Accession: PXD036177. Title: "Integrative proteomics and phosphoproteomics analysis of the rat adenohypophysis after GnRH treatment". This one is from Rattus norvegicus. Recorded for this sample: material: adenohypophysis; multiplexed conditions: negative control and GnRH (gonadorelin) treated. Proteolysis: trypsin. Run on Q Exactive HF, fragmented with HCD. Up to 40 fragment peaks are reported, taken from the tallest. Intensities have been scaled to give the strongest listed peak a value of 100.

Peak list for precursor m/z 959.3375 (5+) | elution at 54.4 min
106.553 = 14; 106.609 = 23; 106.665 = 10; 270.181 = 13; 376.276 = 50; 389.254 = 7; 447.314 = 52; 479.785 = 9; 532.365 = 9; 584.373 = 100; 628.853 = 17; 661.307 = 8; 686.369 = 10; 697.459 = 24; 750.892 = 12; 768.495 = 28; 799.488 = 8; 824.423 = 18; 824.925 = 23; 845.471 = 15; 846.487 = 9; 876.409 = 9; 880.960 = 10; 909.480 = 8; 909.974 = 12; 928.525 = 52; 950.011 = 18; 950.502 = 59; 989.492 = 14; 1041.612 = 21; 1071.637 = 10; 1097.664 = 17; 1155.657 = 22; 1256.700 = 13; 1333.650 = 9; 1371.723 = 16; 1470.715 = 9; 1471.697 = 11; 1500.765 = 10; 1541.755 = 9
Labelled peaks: {"y1 +K[TMT6plex]": 376.276, "y3 +GV": 532.365, "y16^2+": 1097.664, "b6": 845.471, "b8 +LI": 1071.637}
Top hit: [TMT6plex]-SFQGPVLIGSSQGGVNIEDVAAENPEAIVK[TMT6plex]EPVDIIEGVK[TMT6plex] - 0.60